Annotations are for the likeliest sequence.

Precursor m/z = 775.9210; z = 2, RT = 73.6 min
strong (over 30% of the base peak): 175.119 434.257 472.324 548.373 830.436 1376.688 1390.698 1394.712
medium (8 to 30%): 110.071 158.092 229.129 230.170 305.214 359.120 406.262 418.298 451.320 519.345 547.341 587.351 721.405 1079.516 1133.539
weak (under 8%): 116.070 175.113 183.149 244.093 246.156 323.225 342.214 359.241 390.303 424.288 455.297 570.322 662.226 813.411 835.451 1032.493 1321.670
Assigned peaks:
m/z 175.12: y1 +R
m/z 246.16: y2 +A
m/z 359.24: y3 +L
m/z 472.32: y4 +L
m/z 587.35: y5 +D
m/z 830.44: y7 +NE
m/z 1032.49: y9 +SD
m/z 1133.54: y10 +T
m/z 418.30: b1 +[TMTpro]-L
m/z 519.35: b2 +T
m/z 721.41: b4 +SD
m/z 835.45: b5 +N
m/z 1079.52: b7 +ED
m/z 158.09: y1-17
m/z 229.13: y2-17
m/z 342.21: y3-17
m/z 455.30: y4-17
m/z 570.32: y5-17
m/z 813.41: y7-17
m/z 390.30: a1
m/z 244.09: int. NE
m/z 359.12: int. DNE
m/z 305.21: tag ion
Proposed sequence: [TMTpro]-LTSDNEDLLAR
Confidence: 99%
Modified residues: a TMTpro tag on the N-terminus; Chemical formula: C59[13C]7H112N16[15N]2O24; Precursor error: +0.1 ppm; Share of listed intensity explained: 51%; Backbone bonds with an ion: 9 of 10; Protein match: GRIP and coiled-coil domain-containing protein 2 (Gcc2, Q8CHG3); Location: 1056-1066; Taxon: Mus musculus; Precursor neutral mass: 1549.827 Da; Stretches of unproven order: S3-D4

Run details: Sample species: Mus musculus. The sample: material: chondrocytes; extract: total protein (unenriched); fraction: 07. The protease here was trypsin. What were the spectra measured on? Orbitrap Fusion Lumos.